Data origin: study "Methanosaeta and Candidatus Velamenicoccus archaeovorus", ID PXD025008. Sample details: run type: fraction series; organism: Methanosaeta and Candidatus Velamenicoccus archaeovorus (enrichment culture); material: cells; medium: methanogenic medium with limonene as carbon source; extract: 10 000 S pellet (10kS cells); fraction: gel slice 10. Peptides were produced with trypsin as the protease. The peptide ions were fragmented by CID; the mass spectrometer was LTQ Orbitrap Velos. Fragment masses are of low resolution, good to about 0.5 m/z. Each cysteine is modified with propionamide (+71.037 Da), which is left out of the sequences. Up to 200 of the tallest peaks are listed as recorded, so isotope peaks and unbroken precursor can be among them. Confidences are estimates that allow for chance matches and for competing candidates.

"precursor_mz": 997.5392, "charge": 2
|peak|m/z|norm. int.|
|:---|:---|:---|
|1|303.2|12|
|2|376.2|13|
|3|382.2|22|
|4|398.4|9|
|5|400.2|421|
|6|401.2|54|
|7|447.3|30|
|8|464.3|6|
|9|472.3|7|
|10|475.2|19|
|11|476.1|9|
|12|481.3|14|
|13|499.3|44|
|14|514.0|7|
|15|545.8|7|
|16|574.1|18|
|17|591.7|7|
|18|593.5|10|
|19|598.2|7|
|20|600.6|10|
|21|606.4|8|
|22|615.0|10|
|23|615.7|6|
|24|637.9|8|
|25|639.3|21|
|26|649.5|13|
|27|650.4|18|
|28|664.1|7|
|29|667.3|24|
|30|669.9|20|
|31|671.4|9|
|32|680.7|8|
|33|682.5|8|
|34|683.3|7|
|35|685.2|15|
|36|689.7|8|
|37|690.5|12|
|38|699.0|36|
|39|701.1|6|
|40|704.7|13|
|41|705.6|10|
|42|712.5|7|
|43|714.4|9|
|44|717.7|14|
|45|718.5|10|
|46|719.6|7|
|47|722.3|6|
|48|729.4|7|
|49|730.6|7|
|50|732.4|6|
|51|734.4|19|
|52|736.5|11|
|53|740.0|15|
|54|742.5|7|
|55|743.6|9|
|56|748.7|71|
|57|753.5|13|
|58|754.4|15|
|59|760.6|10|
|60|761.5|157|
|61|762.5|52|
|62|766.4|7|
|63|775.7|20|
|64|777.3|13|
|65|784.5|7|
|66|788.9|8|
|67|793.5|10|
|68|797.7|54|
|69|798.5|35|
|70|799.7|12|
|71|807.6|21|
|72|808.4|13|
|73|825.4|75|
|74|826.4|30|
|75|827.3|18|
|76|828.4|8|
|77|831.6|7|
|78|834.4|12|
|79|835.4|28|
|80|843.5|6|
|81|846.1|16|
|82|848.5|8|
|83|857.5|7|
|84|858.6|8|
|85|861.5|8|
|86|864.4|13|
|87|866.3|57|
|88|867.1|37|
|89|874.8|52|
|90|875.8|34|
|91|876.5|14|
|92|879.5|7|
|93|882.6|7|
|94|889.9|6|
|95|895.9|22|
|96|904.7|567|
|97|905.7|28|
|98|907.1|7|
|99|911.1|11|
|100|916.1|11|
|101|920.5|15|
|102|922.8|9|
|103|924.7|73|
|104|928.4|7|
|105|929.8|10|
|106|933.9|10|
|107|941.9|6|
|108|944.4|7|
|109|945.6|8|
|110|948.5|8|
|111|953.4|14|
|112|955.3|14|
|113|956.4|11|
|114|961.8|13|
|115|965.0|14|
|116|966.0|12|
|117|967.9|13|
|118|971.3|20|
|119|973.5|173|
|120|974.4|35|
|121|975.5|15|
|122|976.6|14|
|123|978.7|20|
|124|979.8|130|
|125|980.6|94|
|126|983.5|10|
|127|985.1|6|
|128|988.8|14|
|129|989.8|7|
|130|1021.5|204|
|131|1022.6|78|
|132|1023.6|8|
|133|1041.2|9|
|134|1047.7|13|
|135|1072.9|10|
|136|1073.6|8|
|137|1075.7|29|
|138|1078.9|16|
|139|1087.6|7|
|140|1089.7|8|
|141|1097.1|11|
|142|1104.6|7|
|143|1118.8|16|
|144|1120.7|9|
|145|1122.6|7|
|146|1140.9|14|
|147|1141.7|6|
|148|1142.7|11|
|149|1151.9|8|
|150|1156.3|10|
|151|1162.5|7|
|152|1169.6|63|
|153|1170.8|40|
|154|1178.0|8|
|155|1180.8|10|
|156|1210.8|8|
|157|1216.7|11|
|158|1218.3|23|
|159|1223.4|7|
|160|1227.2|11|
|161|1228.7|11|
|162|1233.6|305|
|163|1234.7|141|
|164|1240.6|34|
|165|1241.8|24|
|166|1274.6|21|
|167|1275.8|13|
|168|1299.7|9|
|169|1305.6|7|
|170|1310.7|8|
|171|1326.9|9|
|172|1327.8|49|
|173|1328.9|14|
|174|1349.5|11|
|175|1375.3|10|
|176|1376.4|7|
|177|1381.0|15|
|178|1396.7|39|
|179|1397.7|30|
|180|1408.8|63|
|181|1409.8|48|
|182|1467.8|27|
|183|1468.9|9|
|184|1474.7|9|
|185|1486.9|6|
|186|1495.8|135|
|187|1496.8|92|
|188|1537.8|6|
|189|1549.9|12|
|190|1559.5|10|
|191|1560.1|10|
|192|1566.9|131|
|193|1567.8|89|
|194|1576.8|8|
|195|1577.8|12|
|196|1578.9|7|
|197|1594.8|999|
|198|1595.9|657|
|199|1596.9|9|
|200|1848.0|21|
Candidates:
1. GEGRPAVSAPVPDYVVPGVK | confident, 99%
PTMs: none
Molecular formula: C90H144N24O27
Error: +0.3 ppm
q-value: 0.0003
Measured neutral mass: 1993.064 Da
Order taken from the database: G1-E2, G3-R4, P5-V7, P10-V11, P12-D13, V16-V19
Matched peaks: [(400.2, "b4 or y4"), (499.3, "y5"), (639.3, "a7"), (667.3, "b7"), (761.5, "y7"), (762.5, "y7 iso1"), (825.4, "b9"), (826.4, "b9 iso1"), (904.7, "y18++"), (973.5, "y9"), (974.4, "y9 iso1"), (1021.5, "b11"), (1022.6, "b11 iso1"), (1169.6, "y11"), (1233.6, "b13"), (1234.7, "b13 iso1"), (1240.6, "y12"), (1241.8, "y12 iso1"), (1327.8, "y13"), (1328.9, "y13 iso1"), (1396.7, "b14"), (1397.7, "b14 iso1"), (1408.8, "y14-H2O"), (1467.8, "a15"), (1495.8, "b15"), (1496.8, "b15 iso1"), (1566.9, "a16"), (1594.8, "y16"), (1595.9, "y16 iso1"), (1848.0, "b19")]